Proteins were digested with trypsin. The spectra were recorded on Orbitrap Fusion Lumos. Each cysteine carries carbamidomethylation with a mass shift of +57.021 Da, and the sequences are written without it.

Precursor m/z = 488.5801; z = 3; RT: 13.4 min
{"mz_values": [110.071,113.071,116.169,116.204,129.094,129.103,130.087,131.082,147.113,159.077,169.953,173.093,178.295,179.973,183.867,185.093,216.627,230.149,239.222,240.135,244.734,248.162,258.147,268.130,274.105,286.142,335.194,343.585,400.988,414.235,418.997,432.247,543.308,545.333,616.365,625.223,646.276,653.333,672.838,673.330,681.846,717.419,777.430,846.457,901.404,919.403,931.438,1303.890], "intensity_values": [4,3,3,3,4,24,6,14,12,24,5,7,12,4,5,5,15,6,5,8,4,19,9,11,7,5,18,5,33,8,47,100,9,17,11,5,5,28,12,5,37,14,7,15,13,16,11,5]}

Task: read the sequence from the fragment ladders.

The precursor sits at m/z 488.5801 with charge 3+, so the neutral mass is 1462.718 Da.

Starting from water plus a proton (19.018), the y series reads from the C-terminus:
y1 147.113: +128.095 = K
y2 248.162: +101.049 = T
y3 335.194: +87.032 = S
y4 432.247: +97.053 = P
y5 545.333: +113.086 = L/I
y6 616.365: +71.032 = A
y7 717.419: +101.054 = T
y8 846.457: +129.038 = E
Step from the last y ion to MH+: 617.27 = an unassigned stretch

b ladder, starting at 1.007 for a proton, read from the N-terminus:
b2 159.077: +158.070 = a gap that could be A + S, or G + T
b3 274.105: +115.028 = possibly D
b(n) 919.403: +645.298 = an unassigned stretch

From b 274.105, y 846.457 and the neutral mass: 344.17 = an unassigned stretch

These steps get as far as {158.070}{115.028}{344.17}ETALPSTK, leaving the gaps open. L is written for L/I.

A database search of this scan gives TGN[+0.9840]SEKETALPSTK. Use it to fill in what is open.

158.070 = TG (calculated 158.069)
115.028 = N[+0.9840] (calculated 115.027)
344.17 = SEK (calculated 344.170)
Its calculated mass is 1462.715 Da, and the precursor gives 1462.718.

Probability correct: 0.99
Labelled peaks:
432.247	y4+
681.846	y13++
653.333	y12++
159.077	b2+
129.103	y1-H2O+
248.162	y2+
335.194	y3+
545.333	y5+
919.403	b9+
216.627	y4++
846.457	y8+
131.082	a2+
717.419	y7+
901.404	b9-H2O+
672.838	y13-H2O++
147.113	y1+
268.130	int(PST-H2O)
616.365	y6+
258.147	int(EK)
414.235	y4-H2O+
240.135	int(EK-H2O)
173.093	int(TA)
274.105	b3+
130.087	y1-NH3+
230.149	y2-H2O+
286.142	int(PST)
673.330	y13-NH3++
185.093	int(PS)